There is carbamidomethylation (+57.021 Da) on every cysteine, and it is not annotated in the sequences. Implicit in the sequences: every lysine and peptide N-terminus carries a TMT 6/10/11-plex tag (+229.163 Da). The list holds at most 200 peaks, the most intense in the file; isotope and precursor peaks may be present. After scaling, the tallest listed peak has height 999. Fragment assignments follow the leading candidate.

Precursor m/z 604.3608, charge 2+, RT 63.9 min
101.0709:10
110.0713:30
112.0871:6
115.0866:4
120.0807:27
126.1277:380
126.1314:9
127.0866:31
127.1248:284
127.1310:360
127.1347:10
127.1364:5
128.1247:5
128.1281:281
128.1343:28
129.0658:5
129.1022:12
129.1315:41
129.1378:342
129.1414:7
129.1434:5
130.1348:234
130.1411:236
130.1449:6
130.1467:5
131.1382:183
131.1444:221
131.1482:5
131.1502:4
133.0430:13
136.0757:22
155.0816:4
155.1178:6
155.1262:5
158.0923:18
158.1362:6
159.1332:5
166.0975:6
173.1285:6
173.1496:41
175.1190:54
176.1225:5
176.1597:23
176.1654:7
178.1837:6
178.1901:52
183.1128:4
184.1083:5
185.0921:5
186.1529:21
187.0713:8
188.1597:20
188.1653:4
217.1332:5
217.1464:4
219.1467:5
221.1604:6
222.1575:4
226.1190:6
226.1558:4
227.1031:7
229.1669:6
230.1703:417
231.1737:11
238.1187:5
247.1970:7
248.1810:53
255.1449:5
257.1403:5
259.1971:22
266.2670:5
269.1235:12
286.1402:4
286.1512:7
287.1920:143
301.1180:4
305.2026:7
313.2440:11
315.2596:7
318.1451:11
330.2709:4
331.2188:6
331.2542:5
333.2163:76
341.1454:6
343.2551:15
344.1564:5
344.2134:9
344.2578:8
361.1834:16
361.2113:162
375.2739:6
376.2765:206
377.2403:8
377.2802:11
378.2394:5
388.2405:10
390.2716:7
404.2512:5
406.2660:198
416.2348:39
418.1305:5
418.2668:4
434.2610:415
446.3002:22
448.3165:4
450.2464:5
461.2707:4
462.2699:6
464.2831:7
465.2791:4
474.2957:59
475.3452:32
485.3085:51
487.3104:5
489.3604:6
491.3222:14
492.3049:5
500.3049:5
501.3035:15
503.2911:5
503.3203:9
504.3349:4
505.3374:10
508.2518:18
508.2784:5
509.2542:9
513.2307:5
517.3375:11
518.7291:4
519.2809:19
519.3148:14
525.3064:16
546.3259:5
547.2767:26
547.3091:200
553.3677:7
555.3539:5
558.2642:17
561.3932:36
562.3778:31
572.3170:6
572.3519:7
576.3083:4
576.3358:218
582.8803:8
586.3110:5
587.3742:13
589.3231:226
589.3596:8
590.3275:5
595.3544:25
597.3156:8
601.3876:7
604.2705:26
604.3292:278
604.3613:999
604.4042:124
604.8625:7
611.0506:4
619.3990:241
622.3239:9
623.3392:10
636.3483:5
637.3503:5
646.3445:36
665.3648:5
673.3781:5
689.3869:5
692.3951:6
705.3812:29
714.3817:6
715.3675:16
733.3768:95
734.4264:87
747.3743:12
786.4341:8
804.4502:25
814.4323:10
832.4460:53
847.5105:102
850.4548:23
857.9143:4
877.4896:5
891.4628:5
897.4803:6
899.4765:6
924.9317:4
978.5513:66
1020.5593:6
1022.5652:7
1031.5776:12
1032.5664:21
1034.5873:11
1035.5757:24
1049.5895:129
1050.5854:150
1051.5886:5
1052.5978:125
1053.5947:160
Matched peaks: 126.1277: tag reporter | 126.1314: tag reporter | 127.1248: tag reporter | 127.1310: tag reporter | 127.1347: tag reporter | 127.1364: tag reporter | 128.1247: tag reporter | 128.1281: tag reporter | 128.1343: tag reporter | 129.1315: tag reporter | 129.1378: tag reporter | 129.1414: tag reporter | 129.1434: tag reporter | 130.1348: tag reporter | 130.1411: tag reporter | 130.1449: tag reporter | 130.1467: tag reporter | 131.1382: tag reporter | 131.1444: tag reporter | 131.1482: tag reporter | 131.1502: tag reporter | 230.1703: cleaved tag | 231.1737: cleaved tag iso1 | 286.1402: int(LDG) | 333.2163: a1+ | 361.2113: b1+ | 376.2765: y1+ | 377.2802: y1+ iso1 | 446.3002: a2+ | 474.2957: b2+ | 475.3452: y2+ | 562.3778: y3+ | 589.3231: b3+ | 590.3275: b3+ iso1 | 595.3544: prec-H2O++ | 601.3876: y4-H2O+ | 604.3613: prec++ | 604.8625: prec++ iso1 | 619.3990: y4+ | 646.3445: b4+ | 705.3812: a5+ | 715.3675: b5-H2O+ | 733.3768: b5+ | 734.4264: y5+ | 804.4502: a6+ | 814.4323: b6-H2O+ | 832.4460: b6+ | 847.5105: y6+
Peptide candidates:
* MLDGSVK 0.99
Monoisotopic mass: 1206.7048 Da
Error: +1.9 ppm
Matched intensity: 60%
Backbone bonds with an ion: 6 of 6
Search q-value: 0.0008
Protein match: Talin-2 (TLN2, Q9Y4G6)
Position in protein: 94-100
Measured neutral mass: 1206.707 Da
Residues the ladder does not order: none

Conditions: The sample derives from Homo sapiens. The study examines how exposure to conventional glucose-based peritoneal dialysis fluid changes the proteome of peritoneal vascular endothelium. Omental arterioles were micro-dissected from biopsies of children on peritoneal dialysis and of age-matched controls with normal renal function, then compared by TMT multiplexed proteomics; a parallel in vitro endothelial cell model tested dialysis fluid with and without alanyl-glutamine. Cleaved with trypsin. For these measurements the instrument was Q Exactive and fragmentation was done by HCD.